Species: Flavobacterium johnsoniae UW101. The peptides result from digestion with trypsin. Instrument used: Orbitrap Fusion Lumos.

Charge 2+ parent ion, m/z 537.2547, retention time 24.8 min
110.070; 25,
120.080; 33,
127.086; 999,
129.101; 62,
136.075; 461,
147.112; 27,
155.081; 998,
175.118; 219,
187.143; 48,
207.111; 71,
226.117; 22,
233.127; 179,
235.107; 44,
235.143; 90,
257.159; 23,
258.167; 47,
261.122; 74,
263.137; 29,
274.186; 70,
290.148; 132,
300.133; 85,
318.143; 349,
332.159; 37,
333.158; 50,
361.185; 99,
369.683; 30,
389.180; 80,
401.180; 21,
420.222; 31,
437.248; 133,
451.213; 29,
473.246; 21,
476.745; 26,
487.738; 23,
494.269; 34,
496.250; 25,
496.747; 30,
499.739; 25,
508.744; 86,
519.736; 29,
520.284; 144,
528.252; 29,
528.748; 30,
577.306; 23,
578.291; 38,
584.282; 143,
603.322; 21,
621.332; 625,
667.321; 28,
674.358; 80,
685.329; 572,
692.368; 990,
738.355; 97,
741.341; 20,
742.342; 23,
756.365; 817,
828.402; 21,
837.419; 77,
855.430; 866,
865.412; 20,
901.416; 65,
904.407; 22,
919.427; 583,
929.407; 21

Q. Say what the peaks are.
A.
127.086	a2
136.075	Imm-Y
155.081	b2
175.118	y1
207.111	internal YA-CO
233.127	internal PY-CO
235.107	internal YA
235.143	internal YV-CO
257.159	y2-NH3
261.122	internal PY
263.137	internal YV
274.186	y2
290.148	a3
300.133	b3-H2O
318.143	b3
332.159	internal PYA
361.185	a4
369.683	y6-H2O++
389.180	b4
420.222	y3-NH3
437.248	y3
451.213	y7-H2O++
476.745	y8-CH4SO++
499.739	y8-H2O++
508.744	y8++
520.284	y4-CH4SO
528.252	prec-H2O++
528.748	prec-H2O++ M+1
584.282	y4
621.332	y5-CH4SO
667.321	y5-H2O
685.329	y5
692.368	y6-CH4SO
738.355	y6-H2O
756.365	y6
855.430	y7-CH4SO
901.416	y7-H2O
919.427	y7

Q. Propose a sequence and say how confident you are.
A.
- GPYATM[+15.9949]YVR (confidence 0.99)

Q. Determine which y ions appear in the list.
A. y1, y2, y3, y4, y5, y6, y7 and y8.

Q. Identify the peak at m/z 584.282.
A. The annotation at m/z 584.282 is y4, which stands for the last 4 residues (MYVR), charge 1+.